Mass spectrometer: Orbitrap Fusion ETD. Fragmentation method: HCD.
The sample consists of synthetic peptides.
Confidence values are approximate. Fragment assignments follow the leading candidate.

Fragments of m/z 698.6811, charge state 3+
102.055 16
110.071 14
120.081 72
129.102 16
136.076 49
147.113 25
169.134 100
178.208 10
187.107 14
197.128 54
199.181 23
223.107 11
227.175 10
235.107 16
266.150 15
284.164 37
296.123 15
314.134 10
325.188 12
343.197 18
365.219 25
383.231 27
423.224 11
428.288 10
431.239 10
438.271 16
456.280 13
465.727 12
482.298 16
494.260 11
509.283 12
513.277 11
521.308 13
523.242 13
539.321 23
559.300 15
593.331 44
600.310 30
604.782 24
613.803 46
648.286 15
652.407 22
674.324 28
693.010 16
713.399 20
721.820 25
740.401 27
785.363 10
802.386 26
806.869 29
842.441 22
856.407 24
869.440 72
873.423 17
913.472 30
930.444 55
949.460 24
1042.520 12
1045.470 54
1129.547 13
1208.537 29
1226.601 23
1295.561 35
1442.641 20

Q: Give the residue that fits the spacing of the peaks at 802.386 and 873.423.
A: Subtraction gives 71.037, which matches the residue mass of alanine (A) (71.037).

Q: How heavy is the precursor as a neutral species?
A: 2093.021 Da = 3 × (m/z − 1.00728).

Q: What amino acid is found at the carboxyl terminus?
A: Residue: lysine (K).

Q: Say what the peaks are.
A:
  147.113 y1
  431.239 y3
  559.300 y4
  674.324 y5
  802.386 y6
  873.423 y7
  930.444 y8
  465.727 y8++
  1045.470 y9
  523.242 y9++
  1208.537 y10
  1295.561 y11
  648.286 y11++
  1442.641 y12
  721.820 y12++
  806.869 y14++
  856.407 y15++
  949.460 y17++
  197.128 b2
  284.164 b3
  383.231 b4
  482.298 b5
  539.321 b6
  652.407 b7
  129.102 y1-H2O
  785.363 y6-NH3
  266.150 b3-H2O
  365.219 b4-H2O
  521.308 b6-H2O
  169.134 a2
  693.010 p-NH3+++
  187.107 int(VS)
  235.107 int(FS)
  343.197 int(SVVG)
  110.071 imm(H)
  120.081 imm(F)
  136.076 imm(Y)

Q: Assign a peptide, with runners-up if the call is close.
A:
1. PVSVVGIFSYDGAQDQFHK (99%)

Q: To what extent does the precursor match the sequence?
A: With a calculated m/z of 698.6812, the error comes to -0.2 ppm.

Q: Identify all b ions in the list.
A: b2, b3, b4, b5, b6 and b7.

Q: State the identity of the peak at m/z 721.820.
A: The identity of the m/z 721.820 peak is y12++: the last 12 residues (FSYDGAQDQFHK), charge 2+.

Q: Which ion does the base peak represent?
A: m/z 169.134 corresponds to a2, i.e. the first 2 residues (PV), charge 1+, minus CO.